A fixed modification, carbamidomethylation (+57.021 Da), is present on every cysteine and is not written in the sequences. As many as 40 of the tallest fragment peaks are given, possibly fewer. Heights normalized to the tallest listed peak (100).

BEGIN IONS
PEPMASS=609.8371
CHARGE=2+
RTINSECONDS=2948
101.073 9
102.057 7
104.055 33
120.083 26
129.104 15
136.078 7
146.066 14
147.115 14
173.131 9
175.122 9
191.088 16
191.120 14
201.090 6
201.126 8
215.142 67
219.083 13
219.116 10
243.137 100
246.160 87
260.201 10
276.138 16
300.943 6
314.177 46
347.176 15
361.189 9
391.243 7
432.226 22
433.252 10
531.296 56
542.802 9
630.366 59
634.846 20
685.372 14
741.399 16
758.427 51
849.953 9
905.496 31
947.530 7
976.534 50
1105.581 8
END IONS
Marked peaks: 243.137 = b2+, 246.160 = y2+, 215.142 = a2+, 630.366 = y6+, 531.296 = y5+, 758.427 = y7+, 976.534 = y9+, 314.177 = b3+, 905.496 = y8+, 120.083 = imm. F, 432.226 = y4+, 276.138 = internal FQ, 741.399 = y7-NH3+, 347.176 = internal AFQ, 191.120 = internal AF-CO, 219.116 = internal AF, 175.122 = y1+, 361.189 = y3+, 101.073 = imm. Q, 1105.581 = y10+, 102.057 = imm. E, 201.090 = internal EA
Best hit: LEAFQVVADAR
Estimated confidence: confident, 99%
Competing matches: none in contention
Modified residues: none; Theoretical neutral mass: 1217.6404 Da; Precursor mass error: +15.8 ppm; Backbone bonds with an ion: 10 of 10; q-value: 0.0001; Precursor neutral mass: 1217.660 Da

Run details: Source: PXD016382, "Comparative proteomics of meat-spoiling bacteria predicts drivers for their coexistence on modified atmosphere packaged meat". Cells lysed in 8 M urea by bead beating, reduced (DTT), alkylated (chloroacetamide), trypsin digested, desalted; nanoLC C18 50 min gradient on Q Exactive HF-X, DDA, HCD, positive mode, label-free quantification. Conditions of this sample: material: bacterial cells; medium: meat simulation medium; time: exponential growth phase. Proteins were digested with trypsin. Data were collected with HCD fragmentation on Q Exactive HF-X.